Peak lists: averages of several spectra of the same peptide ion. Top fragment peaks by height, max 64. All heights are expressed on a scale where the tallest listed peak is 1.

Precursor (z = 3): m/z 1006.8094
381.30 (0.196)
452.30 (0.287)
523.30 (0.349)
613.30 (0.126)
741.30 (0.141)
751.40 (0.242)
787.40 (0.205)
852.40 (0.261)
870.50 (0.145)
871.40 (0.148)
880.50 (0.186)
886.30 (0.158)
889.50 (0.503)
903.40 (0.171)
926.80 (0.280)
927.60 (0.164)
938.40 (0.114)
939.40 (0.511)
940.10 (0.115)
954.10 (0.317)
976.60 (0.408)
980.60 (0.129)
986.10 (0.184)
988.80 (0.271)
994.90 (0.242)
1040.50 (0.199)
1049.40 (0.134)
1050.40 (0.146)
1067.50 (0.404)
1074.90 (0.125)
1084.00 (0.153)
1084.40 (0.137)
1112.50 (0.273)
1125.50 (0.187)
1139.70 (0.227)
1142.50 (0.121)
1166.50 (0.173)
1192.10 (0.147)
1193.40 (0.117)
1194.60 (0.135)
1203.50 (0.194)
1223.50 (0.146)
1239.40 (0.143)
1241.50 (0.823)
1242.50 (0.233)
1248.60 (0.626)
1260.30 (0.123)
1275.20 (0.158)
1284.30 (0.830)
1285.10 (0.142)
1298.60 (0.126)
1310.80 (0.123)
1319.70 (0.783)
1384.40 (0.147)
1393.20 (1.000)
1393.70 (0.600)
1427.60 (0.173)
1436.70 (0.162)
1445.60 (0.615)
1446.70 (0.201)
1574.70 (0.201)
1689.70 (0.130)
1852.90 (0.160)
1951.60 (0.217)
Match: VSLEALQEELEGFEDYVQSTDIAAM(ox)SK, almost certain, 99%
PTMs: oxidation on M25; Chemical formula: C130H204N30O50S; Calculated mass: 3017.4063 Da; Matched intensity: 79%; Backbone bonds with an ion: 21 of 26; From protein: Elongation factor 1-beta (tef5, O74173); Organism: Schizosaccharomyces pombe; Order not shown by the fragments: V1-A5, E9-L10
What each peak is:
| m/z | ion |
|---|---|
| 381.30 | y3+ |
| 452.30 | y4+ |
| 523.30 | y5+ |
| 751.40 | y7+ |
| 852.40 | y8+ |
| 939.40 | y9+ |
| 1067.50 | y10+ |
| 1166.50 | y11+ |
| 787.40 | y14++ |
| 889.50 | y16++ |
| 954.10 | y17++ |
| 1139.70 | y20++ |
| 1203.50 | y21++ |
| 1260.30 | y22++ |
| 613.30 | b6+ |
| 741.30 | b7+ |
| 870.50 | b8+ |
| 1112.50 | b10+ |
| 1241.50 | b11+ |
| 1298.60 | b12+ |
| 1445.60 | b13+ |
| 1574.70 | b14+ |
| 1689.70 | b15+ |
| 1852.90 | b16+ |
| 926.80 | b16++ |
| 976.60 | b17++ |
| 1040.50 | b18++ |
| 1084.00 | b19++ |
| 1192.10 | b21++ |
| 1248.60 | b22++ |
| 1284.30 | b23++ |
| 1319.70 | b24++ |
| 1393.20 | b25++ |
| 1436.70 | b26++ |
| 1049.40 | y10-H2O+ |
| 1050.40 | y10-NH3+ |
| 880.50 | y16-H2O++ |
| 1194.60 | y21-H2O++ |
| 1223.50 | b11-H2O+ |
| 1125.50 | b20-H2O++ |
| 1275.20 | b23-H2O++ |
| 1310.80 | b24-H2O++ |
| 1074.90 | y19++ or b19-H2O++ |
| 1242.50 | b11+ isotope |
| 1446.70 | b13+ isotope |

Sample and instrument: This sample is of Schizosaccharomyces pombe origin. Dissociation method: CID. Fragment masses are of low resolution, good to about 0.5 m/z.